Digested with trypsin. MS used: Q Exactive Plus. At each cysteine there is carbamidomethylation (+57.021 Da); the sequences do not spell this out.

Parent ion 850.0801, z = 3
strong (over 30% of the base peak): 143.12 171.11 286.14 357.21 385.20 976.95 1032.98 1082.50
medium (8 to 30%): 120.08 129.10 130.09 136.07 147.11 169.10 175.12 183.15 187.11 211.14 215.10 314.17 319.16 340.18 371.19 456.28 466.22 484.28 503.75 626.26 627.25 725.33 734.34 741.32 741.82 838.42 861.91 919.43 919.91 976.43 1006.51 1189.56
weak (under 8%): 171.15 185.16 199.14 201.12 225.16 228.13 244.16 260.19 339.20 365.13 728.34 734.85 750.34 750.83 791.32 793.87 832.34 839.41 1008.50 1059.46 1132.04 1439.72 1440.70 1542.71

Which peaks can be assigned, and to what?
120.08 [immonium F] | 129.10 [y1-H2O] | 130.09 [y1-NH3] | 143.12 [a2] | 147.11 [y1] | 169.10 [int(PA)] | 171.11 [b2] | 171.15 [int(VV-CO)] | 187.11 [int(DV-CO)] | 199.14 [int(VV)] | 215.10 [int(DV)] | 228.13 [int(LN)] | 286.14 [b3] | 319.16 [y3] | 357.21 [a4] | 365.13 [int(CFG)] | 385.20 [b4] | 456.28 [a5] | 466.22 [y4] | 484.28 [b5] | 503.75 [y9++] | 626.26 [y5] | 725.33 [y6] | 838.42 [y7] | 861.91 [y15++] | 919.43 [y16++] | 976.43 [y17++] | 1006.51 [y9] | 1032.98 [y18++] | 1082.50 [y19++] | 1132.04 [y20++] | 1189.56 [y21++] | 1542.71 [b14]

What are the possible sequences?
GIDVVLNDESNRETPAIVCFGDK
Match probability: 99%

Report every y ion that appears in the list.
y1, y3, y4, y5, y6, y7, y9, y15, y16, y17, y18, y19, y20 and y21.

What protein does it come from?
Heat shock 70 kDa protein 14 (HSP70-14, Q9S7C0), residues 22 to 44 (not unique: other genes encoding it, 8).

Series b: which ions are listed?
b2, b3, b4, b5 and b14.

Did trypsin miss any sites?
Missed sites: 1, after R12.